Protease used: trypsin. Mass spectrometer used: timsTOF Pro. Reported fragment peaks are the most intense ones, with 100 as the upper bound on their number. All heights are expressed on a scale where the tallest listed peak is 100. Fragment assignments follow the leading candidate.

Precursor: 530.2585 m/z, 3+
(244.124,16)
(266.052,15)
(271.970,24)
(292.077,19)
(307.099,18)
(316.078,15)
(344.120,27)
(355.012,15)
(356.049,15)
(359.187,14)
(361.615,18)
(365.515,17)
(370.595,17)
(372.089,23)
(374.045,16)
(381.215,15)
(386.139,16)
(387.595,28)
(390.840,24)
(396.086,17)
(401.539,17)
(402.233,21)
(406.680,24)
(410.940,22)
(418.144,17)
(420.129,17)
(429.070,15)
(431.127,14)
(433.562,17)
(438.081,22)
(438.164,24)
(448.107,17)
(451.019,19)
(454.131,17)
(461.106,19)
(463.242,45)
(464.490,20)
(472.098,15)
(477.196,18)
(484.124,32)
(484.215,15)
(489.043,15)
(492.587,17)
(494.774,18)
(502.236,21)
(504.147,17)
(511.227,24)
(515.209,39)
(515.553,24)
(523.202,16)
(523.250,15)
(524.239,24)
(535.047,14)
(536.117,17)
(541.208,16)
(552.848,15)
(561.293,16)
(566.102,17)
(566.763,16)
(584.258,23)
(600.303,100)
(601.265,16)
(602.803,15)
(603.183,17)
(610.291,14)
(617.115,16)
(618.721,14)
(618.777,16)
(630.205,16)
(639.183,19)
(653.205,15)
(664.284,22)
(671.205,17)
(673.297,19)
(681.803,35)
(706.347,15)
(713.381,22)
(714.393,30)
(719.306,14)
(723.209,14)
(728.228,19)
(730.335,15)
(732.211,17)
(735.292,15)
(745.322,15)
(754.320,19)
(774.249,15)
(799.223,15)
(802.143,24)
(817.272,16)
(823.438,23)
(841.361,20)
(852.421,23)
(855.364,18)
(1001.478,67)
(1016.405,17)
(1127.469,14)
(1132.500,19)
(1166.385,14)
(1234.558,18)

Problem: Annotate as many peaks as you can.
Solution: 463.242 -> y4, 566.763 -> y9++, 600.303 -> y5, 673.297 -> y11-NH3++, 681.803 -> y11++, 713.381 -> y6, 730.335 -> b6-H2O, 823.438 -> y7-H2O, 1001.478 -> y8, 1132.500 -> y9

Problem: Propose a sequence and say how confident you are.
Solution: LLETMC(cam)QLHNTTK
ID confidence: 0.99

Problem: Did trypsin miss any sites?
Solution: Missed sites: 0.

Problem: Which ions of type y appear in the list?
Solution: y4, y5, y6, y8, y9 and y11.